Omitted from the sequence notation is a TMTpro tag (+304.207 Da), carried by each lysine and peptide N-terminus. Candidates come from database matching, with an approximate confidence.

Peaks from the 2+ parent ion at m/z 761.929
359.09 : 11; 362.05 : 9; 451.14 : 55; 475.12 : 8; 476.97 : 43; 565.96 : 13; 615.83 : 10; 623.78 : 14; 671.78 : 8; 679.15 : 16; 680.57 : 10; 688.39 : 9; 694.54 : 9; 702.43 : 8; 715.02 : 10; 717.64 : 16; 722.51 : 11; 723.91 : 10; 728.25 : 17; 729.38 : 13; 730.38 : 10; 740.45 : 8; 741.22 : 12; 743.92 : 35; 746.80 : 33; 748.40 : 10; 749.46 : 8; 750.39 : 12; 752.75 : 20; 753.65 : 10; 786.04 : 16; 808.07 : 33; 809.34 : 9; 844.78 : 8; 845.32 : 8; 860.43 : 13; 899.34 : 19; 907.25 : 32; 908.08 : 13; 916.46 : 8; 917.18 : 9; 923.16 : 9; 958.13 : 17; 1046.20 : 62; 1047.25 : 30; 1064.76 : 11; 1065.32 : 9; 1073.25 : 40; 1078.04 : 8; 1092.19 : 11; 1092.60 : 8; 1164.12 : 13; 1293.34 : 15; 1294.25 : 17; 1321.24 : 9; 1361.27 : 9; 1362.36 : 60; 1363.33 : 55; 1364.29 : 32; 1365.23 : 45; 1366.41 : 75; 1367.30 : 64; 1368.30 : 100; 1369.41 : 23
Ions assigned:
359.09  y3 +IAR
715.02  y6 +VQE
786.04  y7 +A
899.34  y8 +L
1046.20  y9 +F
362.05  b1 +G
476.97  b2 +D
808.07  b5 +FLA
907.25  b6 +V
752.75  parent-H2O++
908.08  b6 13C
1047.25  y9 13C
Possible identities:
1) GDFLAVQEIAR [90%]
Modified residues: only the fixed ones
Monoisotopic mass: 1521.8476 Da
Share of listed intensity explained: 22%
Bonds covered: 7 of 10
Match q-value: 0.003
Precursor neutral mass: 1521.843 Da

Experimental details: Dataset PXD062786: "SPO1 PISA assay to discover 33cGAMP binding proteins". The sample material stems from Bacillus phage SPO1. Infected lysate plus ligand (200 µM) heated 48–58 °C; soluble fraction reduced, alkylated, precipitated, trypsin/LysC digested, TMTpro 16-plex labelled, pooled, high-pH fractionated (6); Orbitrap Eclipse with FAIMS, 180-min nanoLC, SPS-MS3 quantification. The sample: material: phage-infected cell lysate; extract: soluble protein after heat treatment (PISA); multiplexed conditions: buffer control, 3′3′-cGAMP 200 µM, 3′3′-cGG 200 µM; heat gradient 48–58 °C. Cleaved with trypsin. For these measurements the instrument was Orbitrap Eclipse and fragmentation was done by CID. MS2 resolution: low (0.5 m/z tolerance).